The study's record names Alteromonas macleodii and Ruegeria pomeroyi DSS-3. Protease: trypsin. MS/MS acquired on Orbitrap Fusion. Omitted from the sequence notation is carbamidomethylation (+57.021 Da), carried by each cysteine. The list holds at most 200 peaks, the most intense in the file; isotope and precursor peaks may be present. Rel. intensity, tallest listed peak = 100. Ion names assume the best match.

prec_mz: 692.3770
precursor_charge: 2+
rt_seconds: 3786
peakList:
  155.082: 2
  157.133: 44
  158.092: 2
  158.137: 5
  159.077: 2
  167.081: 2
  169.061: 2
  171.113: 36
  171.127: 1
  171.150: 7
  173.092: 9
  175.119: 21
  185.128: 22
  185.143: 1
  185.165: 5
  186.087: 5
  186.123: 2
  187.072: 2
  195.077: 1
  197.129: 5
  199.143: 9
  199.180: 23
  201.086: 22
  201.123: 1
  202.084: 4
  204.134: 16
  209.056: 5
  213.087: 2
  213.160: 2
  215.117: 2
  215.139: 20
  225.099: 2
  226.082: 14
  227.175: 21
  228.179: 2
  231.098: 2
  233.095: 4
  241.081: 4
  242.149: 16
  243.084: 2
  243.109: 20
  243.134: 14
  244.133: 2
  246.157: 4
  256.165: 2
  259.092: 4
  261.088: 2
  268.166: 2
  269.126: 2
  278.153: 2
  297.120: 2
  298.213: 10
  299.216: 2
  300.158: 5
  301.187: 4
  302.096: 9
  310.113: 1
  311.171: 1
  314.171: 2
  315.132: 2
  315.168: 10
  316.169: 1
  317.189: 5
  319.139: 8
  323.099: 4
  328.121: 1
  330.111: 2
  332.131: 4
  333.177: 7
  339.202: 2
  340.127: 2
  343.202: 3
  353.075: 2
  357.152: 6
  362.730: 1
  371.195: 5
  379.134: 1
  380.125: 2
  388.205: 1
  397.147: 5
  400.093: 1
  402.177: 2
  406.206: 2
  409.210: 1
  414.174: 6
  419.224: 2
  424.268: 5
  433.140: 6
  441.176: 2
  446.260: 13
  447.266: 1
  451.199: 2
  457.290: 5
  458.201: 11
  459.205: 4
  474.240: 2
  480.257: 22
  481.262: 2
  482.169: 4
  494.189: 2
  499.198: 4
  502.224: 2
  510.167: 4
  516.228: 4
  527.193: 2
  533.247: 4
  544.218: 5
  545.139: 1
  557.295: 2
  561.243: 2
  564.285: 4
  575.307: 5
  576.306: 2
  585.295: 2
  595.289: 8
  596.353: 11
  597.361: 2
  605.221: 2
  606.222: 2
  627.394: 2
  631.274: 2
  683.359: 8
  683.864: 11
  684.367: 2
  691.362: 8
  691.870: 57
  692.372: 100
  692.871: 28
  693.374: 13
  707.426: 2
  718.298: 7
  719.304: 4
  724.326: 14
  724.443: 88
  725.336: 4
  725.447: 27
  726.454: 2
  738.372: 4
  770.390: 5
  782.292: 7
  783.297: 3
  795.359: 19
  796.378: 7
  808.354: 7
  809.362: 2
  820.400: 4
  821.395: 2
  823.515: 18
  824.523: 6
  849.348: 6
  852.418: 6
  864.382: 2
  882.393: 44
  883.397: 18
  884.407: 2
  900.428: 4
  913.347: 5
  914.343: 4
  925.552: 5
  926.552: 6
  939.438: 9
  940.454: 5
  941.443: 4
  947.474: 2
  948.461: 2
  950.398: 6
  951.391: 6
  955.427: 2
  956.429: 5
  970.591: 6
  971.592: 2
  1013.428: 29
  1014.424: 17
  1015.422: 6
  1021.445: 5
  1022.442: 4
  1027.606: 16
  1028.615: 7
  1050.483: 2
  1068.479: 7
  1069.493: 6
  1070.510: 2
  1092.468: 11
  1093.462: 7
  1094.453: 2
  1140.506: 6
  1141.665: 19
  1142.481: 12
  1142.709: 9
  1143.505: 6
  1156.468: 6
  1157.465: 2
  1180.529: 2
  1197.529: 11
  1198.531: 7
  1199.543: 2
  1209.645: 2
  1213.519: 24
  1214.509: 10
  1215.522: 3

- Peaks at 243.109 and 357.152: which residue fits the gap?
  Subtraction gives 114.043, which matches the residue mass of asparagine (N) (114.043).

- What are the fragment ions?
  - y2, 204.134
- y3, 301.187
- y4, 457.290
- y6, 627.394
- y7, 724.443
- y7++, 362.730
- y8, 823.515
- y9, 970.591
- y10, 1027.606
- b2, 243.109
- b3, 357.152
- b4, 414.174
- b5, 561.243
- y2-H2O, 186.123
- y7-NH3, 707.426
- b2-H2O, 225.099
- b2-NH3, 226.082
- b3-NH3, 340.127
- b4-NH3, 397.147
- b5-NH3, 544.218
- b8-H2O, 796.378
- a2, 215.117
- a5, 533.247
- precursor-NH3++, 683.864
- internal PGI, 268.166
- internal NGF, 319.139
- internal PGIR, 424.268
- precursor-NH3++ iso1, 684.367
- y7 iso1, 725.447
- y7 iso2, 726.454
- y8 iso1, 824.523
- y9 iso1, 971.592
- y10 iso1, 1028.615

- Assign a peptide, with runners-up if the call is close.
  - NQNGFVPGIRPGK (prob. 0.99)
Likely co-fragmented peptide: AVAEMSAEDYAAR (2+), giving b2 171.113, y1 175.119, b3 242.149, y2 246.157, b4 371.195, y4 480.257, y5 595.289, y6 724.326, y7 795.359, y8 882.393, y10 1142.481, y11 1213.519